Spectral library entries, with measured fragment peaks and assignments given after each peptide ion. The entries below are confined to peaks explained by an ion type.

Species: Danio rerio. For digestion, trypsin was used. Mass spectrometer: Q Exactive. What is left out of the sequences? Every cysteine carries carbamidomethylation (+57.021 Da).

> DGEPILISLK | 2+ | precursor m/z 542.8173
84.045	179 (imm. E-H2O)
84.081	131 (imm. K-NH3)
86.097	1000 (imm. L/I)
102.055	362 (imm. E)
129.102	193 (y1-H2O)
130.086	110 (y1-NH3)
145.061	74 (a2)
147.113	164 (y1)
173.056	149 (b2)
260.197	45 (y2)
324.229	104 (internal PIL)
347.228	112 (y3)
392.270	94 (y7(2+))
460.316	69 (y4)
573.398	167 (y5)
686.477	52 (y6)
783.532	184 (y7)
Estimated confidence: 99%

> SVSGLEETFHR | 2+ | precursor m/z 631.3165
102.055	389 (imm. E)
110.071	299 (imm. H)
120.081	251 (imm. F)
159.112	988 (a2)
175.119	1000 (y1)
187.108	426 (b2)
258.143	137 (internal SGL)
560.291	241 (y4)
689.332	228 (y5)
818.368	415 (y6)
988.480	244 (y8)
1075.516	601 (y9)
Estimated confidence: 90%

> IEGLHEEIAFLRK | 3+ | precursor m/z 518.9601
110.071	1000 (imm. H)
120.081	907 (imm. F)
129.102	536 (y1-H2O)
130.086	348 (y1-NH3)
147.112	484 (y1)
215.139	816 (a2)
243.133	388 (b2)
303.214	166 (y2)
308.170	279 (internal GLH)
416.296	152 (y3)
437.212	260 (internal EGLH)
563.370	390 (y4)
571.819	887 (y9(2+))
634.403	630 (y5)
656.871	490 (y11(2+))
712.387	613 (y12-H2O(2+))
721.391	536 (y12(2+))
747.487	350 (y6)
808.383	260 (b7)
876.529	496 (y7)
1005.571	801 (y8)
Estimated confidence: 99%

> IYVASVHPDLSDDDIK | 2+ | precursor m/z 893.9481
129.102	415 (y1-H2O)
130.086	303 (y1-NH3)
136.075	476 (imm. Y)
147.113	582 (y1)
171.112	159 (internal VA)
229.117	142 (internal DL)
249.159	621 (a2)
260.195	439 (y2)
277.153	673 (b2)
326.170	171 (internal PDL)
376.222	190 (b3)
643.252	118 (internal PDLSDD)
770.414	213 (b7)
805.386	223 (y7)
884.951	201 (prec-H2O(2+))
885.429	229 (prec-NH3(2+))
1017.471	1000 (y9)
1136.516	183 (y10-H2O)
1154.539	328 (y10)
1253.606	137 (y11)
1340.633	187 (y12)
1411.654	175 (y13)
1412.671	257 (b13)
1527.687	497 (b14)
Estimated confidence: 99%

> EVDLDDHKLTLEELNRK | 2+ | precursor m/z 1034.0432
201.123	71 (a2)
253.093	60 (internal DH)
266.160	79 (internal HK)
326.133	74 (b3-H2O)
344.144	102 (b3)
417.258	40 (y3)
459.172	54 (internal DLDD)
530.340	112 (y4)
554.253	41 (b5-H2O)
572.253	40 (b5)
659.385	129 (y5)
687.275	75 (b6)
690.899	555 (y11(2+))
739.403	58 (y12-H2O(2+))
748.411	203 (y12(2+))
788.425	128 (y6)
796.341	96 (a7)
805.923	78 (y13(2+))
806.333	53 (b7-H2O)
824.340	132 (b7)
853.459	44 (y14-H2O(2+))
862.470	255 (y14(2+))
901.508	164 (y7)
911.472	55 (y15-NH3(2+))
919.981	119 (y15(2+))
934.423	135 (b8-H2O)
951.980	57 (b16-H2O(2+))
952.438	280 (b8)
960.982	302 (b16(2+))
1002.558	401 (y8)
1025.032	1000 (prec-H2O(2+))
1047.513	103 (b9-H2O)
1065.523	97 (b9)
1097.630	43 (y9-H2O)
1115.640	602 (y9)
1148.566	39 (b10-H2O)
1166.575	49 (b10)
1243.733	298 (y10)
1380.785	247 (y11)
1495.813	65 (y12)
1610.864	72 (y13)
Estimated confidence: 99%

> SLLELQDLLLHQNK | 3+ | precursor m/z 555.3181
129.102	282 (y1-H2O)
130.086	116 (y1-NH3)
147.113	213 (y1)
173.128	1000 (a2)
201.123	373 (b2)
261.158	93 (y2)
357.175	95 (internal LQD)
372.187	66 (y3-NH3)
526.272	209 (y4)
611.349	74 (y10(2+))
639.356	152 (y5)
752.443	110 (y6)
865.528	89 (y7)
980.548	155 (y8)
Estimated confidence: 99%